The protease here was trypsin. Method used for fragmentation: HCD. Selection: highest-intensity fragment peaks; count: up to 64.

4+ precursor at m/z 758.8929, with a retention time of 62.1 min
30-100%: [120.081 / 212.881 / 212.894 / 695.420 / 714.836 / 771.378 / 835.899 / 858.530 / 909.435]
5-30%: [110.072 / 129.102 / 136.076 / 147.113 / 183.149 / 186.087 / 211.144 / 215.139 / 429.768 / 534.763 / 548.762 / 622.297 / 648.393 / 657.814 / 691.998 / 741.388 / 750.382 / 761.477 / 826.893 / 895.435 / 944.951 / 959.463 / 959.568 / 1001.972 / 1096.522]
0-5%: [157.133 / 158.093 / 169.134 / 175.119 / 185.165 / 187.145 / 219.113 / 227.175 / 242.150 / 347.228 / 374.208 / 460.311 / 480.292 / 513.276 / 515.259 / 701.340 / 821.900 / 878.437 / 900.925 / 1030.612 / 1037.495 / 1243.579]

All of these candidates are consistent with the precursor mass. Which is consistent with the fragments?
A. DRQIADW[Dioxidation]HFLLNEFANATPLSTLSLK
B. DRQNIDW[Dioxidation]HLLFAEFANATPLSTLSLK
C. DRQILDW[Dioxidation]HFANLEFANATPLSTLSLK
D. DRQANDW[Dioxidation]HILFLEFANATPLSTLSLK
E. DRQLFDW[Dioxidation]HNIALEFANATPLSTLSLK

Answer: C (DRQILDW[Dioxidation]HFANLEFANATPLSTLSLK). Counting the matched b and y ions gives 19 for A, 17 for B, 26 for C, 18 for D and 19 for E.

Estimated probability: 0.90
Labelled peaks: y(8) (858.530), b(13)^2 (835.899), Imm-F (120.081), b(11)^2 (714.836), b(12)^2 (771.378), b(14)^2 (909.435), y(6) (648.393), y(8)^2 (429.768), b(16)^2 (1001.972), b(8)^2 (548.762), y(7) (761.477), int. PL-CO (183.149), b(15)^2 (944.951), b(6) (741.388), int. AN (186.087), y(1)-H2O (129.102), b(9)^2 (622.297), Imm-H (110.072), b(10)^2 (657.814), b(8) (1096.522), b(7) (959.463), b(17)^3 (691.998), y(9) (959.568), y(1) (147.113), int. PL (211.144), int. TL (215.139), b(13)-H2O^2 (826.893), y(9)^2 (480.292), y(10) (1030.612), b(17)^2 (1037.495), int. AN-CO (158.093), b(9) (1243.579), y(4) (460.311), b(14)-NH3^2 (900.925), int. QI (242.150), b(4) (513.276), y(3) (347.228), int. FA (219.113), int. TL-CO (187.145), int. IL (227.175)